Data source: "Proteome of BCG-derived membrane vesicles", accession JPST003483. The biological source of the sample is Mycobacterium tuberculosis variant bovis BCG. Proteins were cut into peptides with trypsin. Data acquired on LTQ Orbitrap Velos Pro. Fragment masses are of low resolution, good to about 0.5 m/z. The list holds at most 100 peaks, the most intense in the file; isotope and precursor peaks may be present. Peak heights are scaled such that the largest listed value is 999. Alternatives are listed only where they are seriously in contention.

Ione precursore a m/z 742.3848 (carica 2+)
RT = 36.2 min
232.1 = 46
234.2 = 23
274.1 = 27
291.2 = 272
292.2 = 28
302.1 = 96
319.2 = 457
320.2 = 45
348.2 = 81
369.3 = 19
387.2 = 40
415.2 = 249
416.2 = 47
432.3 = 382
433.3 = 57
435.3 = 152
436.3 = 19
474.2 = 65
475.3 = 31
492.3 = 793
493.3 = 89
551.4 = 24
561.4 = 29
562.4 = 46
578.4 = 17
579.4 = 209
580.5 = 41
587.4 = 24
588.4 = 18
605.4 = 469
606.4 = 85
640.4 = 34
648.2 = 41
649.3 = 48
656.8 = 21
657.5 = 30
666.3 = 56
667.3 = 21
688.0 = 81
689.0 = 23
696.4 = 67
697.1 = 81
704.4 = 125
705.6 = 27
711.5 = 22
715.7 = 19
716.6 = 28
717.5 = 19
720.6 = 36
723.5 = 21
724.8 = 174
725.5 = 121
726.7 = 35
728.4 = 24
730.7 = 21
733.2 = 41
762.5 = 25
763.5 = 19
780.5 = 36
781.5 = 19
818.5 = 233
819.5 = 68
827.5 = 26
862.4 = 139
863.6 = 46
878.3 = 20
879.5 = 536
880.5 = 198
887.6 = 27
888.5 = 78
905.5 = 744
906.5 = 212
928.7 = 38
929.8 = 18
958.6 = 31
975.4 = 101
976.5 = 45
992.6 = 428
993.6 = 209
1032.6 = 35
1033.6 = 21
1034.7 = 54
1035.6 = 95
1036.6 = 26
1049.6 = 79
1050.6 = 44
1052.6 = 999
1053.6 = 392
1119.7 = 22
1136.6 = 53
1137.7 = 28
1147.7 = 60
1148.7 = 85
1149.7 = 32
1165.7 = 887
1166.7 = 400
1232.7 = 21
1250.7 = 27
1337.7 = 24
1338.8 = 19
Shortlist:
* [Carbamidomethyl]-NFLFSNVIGSNSK - 80%
Peak identities:
234.2	y_2
348.2	y_3
435.3	y_4
492.3	y_5
605.4	y_6
704.4	y_7
818.5	y_8
905.5	y_9
1052.6	y_10
1165.7	y_11
319.2	b_2
432.3	b_3
579.4	b_4
666.3	b_5
780.5	b_6
879.5	b_7
992.6	b_8
1049.6	b_9
1136.6	b_10
1250.7	b_11
1337.7	b_12
474.2	y_5-H2O
587.4	y_6-H2O
887.6	y_9-H2O
888.5	y_9-NH3
1034.7	y_10-H2O
1035.6	y_10-NH3
1147.7	y_11-H2O
1148.7	y_11-NH3
302.1	b_2-NH3
415.2	b_3-NH3
561.4	b_4-H2O
562.4	b_4-NH3
649.3	b_5-NH3
762.5	b_6-H2O
862.4	b_7-NH3
1032.6	b_9-NH3
1232.7	b_11-H2O
291.2	a_2
551.4	a_4
416.2	b_3-NH3 isotope
433.3	b_3 isotope
436.3	y_4 isotope
493.3	y_5 isotope
580.5	b_4 isotope
606.4	y_6 isotope
667.3	b_5 isotope
781.5	b_6 isotope
819.5	y_8 isotope
863.6	b_7-NH3 isotope
880.5	b_7 isotope
906.5	y_9 isotope
993.6	b_8 isotope
1033.6	b_9-NH3 isotope
1036.6	y_10-NH3 isotope
1050.6	b_9 isotope
1053.6	y_10 isotope
1137.7	b_10 isotope
1149.7	y_11-NH3 isotope
1166.7	y_11 isotope
1338.8	b_12 isotope